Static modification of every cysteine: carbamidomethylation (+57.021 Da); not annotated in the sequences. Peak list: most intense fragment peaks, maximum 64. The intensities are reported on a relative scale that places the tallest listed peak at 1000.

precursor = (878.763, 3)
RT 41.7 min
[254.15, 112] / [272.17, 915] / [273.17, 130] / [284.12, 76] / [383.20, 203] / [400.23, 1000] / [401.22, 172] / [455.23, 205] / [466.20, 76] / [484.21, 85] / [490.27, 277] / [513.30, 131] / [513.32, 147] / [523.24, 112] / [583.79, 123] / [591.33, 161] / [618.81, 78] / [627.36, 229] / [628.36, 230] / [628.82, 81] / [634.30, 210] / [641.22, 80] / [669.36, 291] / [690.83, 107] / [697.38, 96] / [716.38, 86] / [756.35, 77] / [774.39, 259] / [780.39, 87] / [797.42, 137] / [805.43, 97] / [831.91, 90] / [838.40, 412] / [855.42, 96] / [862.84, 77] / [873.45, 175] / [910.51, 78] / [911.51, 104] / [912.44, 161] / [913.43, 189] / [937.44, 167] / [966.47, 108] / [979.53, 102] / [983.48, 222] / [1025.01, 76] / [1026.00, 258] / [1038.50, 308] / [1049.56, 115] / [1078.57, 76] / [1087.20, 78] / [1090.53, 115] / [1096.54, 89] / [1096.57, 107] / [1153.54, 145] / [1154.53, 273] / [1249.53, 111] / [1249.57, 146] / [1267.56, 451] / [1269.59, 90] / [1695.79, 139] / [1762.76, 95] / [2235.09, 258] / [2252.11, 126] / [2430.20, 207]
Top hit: DAPVGTNTVGAISAINDTYM[Oxidation]NLQPR
ID confidence: 0.99
Alternatives: none close
PTMs: oxidation on M20
Calculated monoisotopic mass: 2633.2755 Da
Cleavages seen: 17 of 24
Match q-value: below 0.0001
Source protein: TonB-dependent outer membrane receptor (CCNA_01034, A0A0H3C8G9)
Position in protein: 892-916
Protein's organism: Caulobacter vibrioides
Neutral mass: 2633.267 Da
Residues whose order the peaks leave open: D1-P3, G5-T8, S13-A14, P24-R25
Annotation: 400.23: y_3, 272.17: y_2, 1267.56: y_10, 838.40: b_9-NH3, 1038.50: y_8, 774.39: y_6, 2235.09: b_22, 627.36: y_5, 983.48: b_11, 634.30: y_10(2+), 2430.20: y_23-H2O, 383.20: b_4, 937.44: y_7, 912.44: b_10, 513.32: y_4, 1249.57: y_10-H2O, 1153.54: y_9, 2252.11: y_21, 254.15: int PVG, 523.24: b_6-H2O, 690.83: y_11(2+), 1096.57: b_12, 855.42: b_9, 756.35: b_8, 284.12: b_3, 1078.57: b_12-H2O

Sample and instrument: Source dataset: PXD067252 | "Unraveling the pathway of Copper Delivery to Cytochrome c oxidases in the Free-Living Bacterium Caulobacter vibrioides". organism=Caulobacter vibrioides NA1000. Recorded for this sample: strain: NA1000; material: whole cells. Proteins were cut into peptides with trypsin. Run on timsTOF Pro.